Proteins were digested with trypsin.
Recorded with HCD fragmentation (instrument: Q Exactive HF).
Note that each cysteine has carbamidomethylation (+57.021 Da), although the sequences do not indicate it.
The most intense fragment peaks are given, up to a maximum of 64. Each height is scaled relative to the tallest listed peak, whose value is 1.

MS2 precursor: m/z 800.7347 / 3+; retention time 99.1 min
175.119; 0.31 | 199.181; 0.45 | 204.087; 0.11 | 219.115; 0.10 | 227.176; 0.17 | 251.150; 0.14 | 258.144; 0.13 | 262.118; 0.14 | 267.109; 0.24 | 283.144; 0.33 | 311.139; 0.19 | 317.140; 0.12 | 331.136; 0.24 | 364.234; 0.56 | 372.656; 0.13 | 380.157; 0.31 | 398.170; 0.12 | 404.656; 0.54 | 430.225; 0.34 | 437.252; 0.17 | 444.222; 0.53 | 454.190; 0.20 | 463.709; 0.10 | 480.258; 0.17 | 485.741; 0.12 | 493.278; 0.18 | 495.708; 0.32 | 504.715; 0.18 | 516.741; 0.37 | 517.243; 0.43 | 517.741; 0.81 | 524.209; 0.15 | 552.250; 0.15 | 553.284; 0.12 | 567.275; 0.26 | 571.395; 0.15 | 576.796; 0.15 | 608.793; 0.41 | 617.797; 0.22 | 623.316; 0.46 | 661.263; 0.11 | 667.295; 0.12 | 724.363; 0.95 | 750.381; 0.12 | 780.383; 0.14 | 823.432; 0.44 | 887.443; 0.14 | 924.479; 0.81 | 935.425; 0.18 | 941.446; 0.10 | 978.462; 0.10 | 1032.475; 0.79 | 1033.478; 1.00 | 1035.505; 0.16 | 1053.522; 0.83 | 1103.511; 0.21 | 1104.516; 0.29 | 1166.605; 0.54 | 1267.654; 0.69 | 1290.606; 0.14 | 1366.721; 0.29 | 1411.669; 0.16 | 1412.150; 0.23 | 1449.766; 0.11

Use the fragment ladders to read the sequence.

From precursor m/z 800.7347 and charge 3+, the neutral mass comes to 2399.182 Da.

y series, reading in from the C-terminus, initial value water plus a proton (19.018):
y1 175.119: +156.101 = R
y3 437.252: +262.133 = a mass that would fit V + Y
y 623.316: +186.064 = a mass that would fit W, or A + D, or E + G
y 724.363: +101.047 = T
y 823.432: +99.069 = V
y 924.479: +101.047 = T
y 1053.522: +129.043 = E
y 1166.605: +113.083 = L/I
y 1267.654: +101.049 = T
y 1366.721: +99.067 = V
Step from the final y ion to the whole peptide (MH+): 1033.47 = residues left unassigned

Start at 1.007 (a proton) and follow the b series from the N-terminus:
b2 227.176: +226.169 = a mass that would fit L/I + L/I
b3 364.234: +137.058 = H
b4 493.278: +129.044 = E
b 750.381: +257.103 = a mass that would fit A + W, or C(+57.02) + P, or E + Q
b 887.443: +137.062 = H

Joining the ladders at b 887.443 and y 1366.721: 147.03 = M(+15.99)

These steps get as far as {226.169}HE{257.103}HM[+15.9949]VTLETVT{186.064}{262.133}R, leaving the gaps open. I and L are not distinguished.

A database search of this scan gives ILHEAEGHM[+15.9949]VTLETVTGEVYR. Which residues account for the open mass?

- IL: calculated 226.168, observed 226.169
- AEG: calculated 257.101, observed 257.103
- GE: calculated 186.064, observed 186.064
- VY: calculated 262.132, observed 262.133
Calculated mass 2399.179 Da; observed 2399.182 Da.

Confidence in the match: 99%
Ions assigned:
y1	175.119
a2	199.181
b2	227.176
int LH	251.150
int VTG	258.144
int HE	267.109
b3	364.234
y3	437.252
b8^2	444.222
b4	493.278
b9^2	517.741
b10^2	567.275
b11-18^2	608.793
b11^2	617.797
y5	623.316
y6	724.363
b7	750.381
b14-18^2	780.383
y7	823.432
b8	887.443
y8	924.479
y9-18	1035.505
y9	1053.522
y10	1166.605
y11	1267.654
y12	1366.721
y13-64	1449.766
Probably mixed in: FYSVAPPENDASFR [z=2] - b2 311.139, b3 398.170, y4 480.258, y8 935.425, y9 1032.475, y10 1103.511